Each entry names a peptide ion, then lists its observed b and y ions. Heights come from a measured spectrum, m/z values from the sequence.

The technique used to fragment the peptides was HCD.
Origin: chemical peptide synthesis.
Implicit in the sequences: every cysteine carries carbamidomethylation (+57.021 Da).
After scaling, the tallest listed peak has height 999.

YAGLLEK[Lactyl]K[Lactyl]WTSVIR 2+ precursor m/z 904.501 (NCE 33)
175.119; 303 = y1+
235.108; 325 = b2+
288.203; 189 = y2+
292.129; 853 = b3+
387.271; 115 = y3+
405.213; 203 = b4+
474.303; 261 = y4+
518.297; 46 = b5+
575.351; 403 = y5+
581.335; 50 = y8++
647.340; 29 = b6+
702.398; 13 = y10++
761.430; 771 = y6+
847.456; 30 = b7+
961.547; 717 = y7+
1047.572; 17 = b8+
1161.663; 718 = y8+
1290.705; 999 = y9+
1403.789; 734 = y10+
1516.873; 40 = y11+
1573.895; 148 = y12+
1644.932; 19 = y13+

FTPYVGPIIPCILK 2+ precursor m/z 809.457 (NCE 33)
147.113; 73 = y1+
249.123; 64 = b2+
260.197; 61 = y2+
346.176; 15 = b3+
373.281; 37 = y3+
477.296; 38 = y8++
509.239; 34 = b4+
533.312; 34 = y4+
608.308; 19 = b5+
630.364; 999 = y5+
685.399; 63 = y12++
743.448; 161 = y6+
953.585; 341 = y8+
1010.607; 874 = y9+
1109.675; 362 = y10+
1272.738; 96 = y11+
1369.791; 67 = y12+

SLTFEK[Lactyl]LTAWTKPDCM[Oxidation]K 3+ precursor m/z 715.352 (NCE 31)
147.113; 464 = y1+
201.123; 999 = b2+
294.148; 62 = y2+
302.171; 319 = b3+
532.287; 37 = b9++
569.206; 13 = y4+
578.282; 157 = b5+
625.327; 27 = b10++
683.828; 17 = y11++
778.398; 44 = b6+
794.354; 13 = y6+
891.482; 191 = b7+
925.953; 5 = b15++
992.530; 96 = b8+
1081.480; 136 = y8+
1249.646; 41 = b10+
1253.565; 27 = y10+

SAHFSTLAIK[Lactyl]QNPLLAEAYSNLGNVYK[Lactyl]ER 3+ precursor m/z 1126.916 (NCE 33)
175.119; 734 = y1+
296.135; 212 = b3+
304.162; 193 = y2+
316.145; 128 = b6++
504.278; 350 = y3+
667.341; 480 = y4+
685.857; 98 = b12++
734.383; 148 = b13++
744.367; 215 = b7+
766.409; 83 = y5+
815.405; 650 = b8+
880.452; 192 = y6+
928.489; 590 = b9+
937.474; 999 = y7+
1050.558; 242 = y8+
1128.605; 282 = b10+
1164.601; 364 = y9+
1251.633; 773 = y10+
1256.663; 141 = b11+
1370.706; 318 = b12+
1414.696; 711 = y11+
1485.733; 398 = y12+
1580.843; 157 = b14+
1614.776; 261 = y13+
1685.813; 315 = y14+

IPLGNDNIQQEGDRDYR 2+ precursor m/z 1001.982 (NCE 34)
175.119; 214 = y1+
211.144; 101 = b2+
338.182; 999 = y2+
609.310; 98 = y4+
610.320; 93 = b6+
697.326; 181 = y11++
896.914; 77 = y15++
945.440; 147 = y16++
1665.783; 271 = b15+

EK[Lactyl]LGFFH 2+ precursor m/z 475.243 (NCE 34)
156.077; 999 = y1+
303.145; 412 = y2+
310.663; 6 = y5++
330.166; 102 = b2+
410.721; 11 = y6++
443.250; 16 = b3+
450.214; 71 = y3+
500.271; 6 = b4+
507.235; 365 = y4+
620.319; 291 = y5+
820.435; 13 = y6+

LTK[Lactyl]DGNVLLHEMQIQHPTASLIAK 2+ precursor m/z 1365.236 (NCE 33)
147.113; 57 = y1+
218.150; 203 = y2+
331.234; 137 = y3+
415.255; 47 = b3+
444.318; 65 = y4+
530.282; 130 = b4+
531.350; 204 = y5+
602.387; 148 = y6+
701.346; 121 = b6+
703.435; 95 = y7+
776.395; 56 = b13++
800.415; 276 = b7+
800.488; 999 = y8+
852.448; 48 = y15++
913.499; 140 = b8+
937.547; 287 = y9+
965.496; 160 = b16++
1026.583; 70 = b9+
1065.605; 93 = y10+
1100.065; 104 = b19++
1100.599; 252 = y20++
1143.581; 139 = b20++
1163.642; 199 = b10+
1178.689; 105 = y11+
1200.123; 188 = b21++
1256.665; 145 = b22++
1292.184; 76 = b23++
1292.684; 367 = b11+
1306.748; 70 = y12+
1423.725; 161 = b12+
1437.788; 245 = y13+
1551.784; 175 = b13+
1566.831; 234 = y14+
1664.868; 165 = b14+
1703.890; 414 = y15+
1792.926; 275 = b15+
1816.974; 171 = y16+
1929.985; 212 = b16+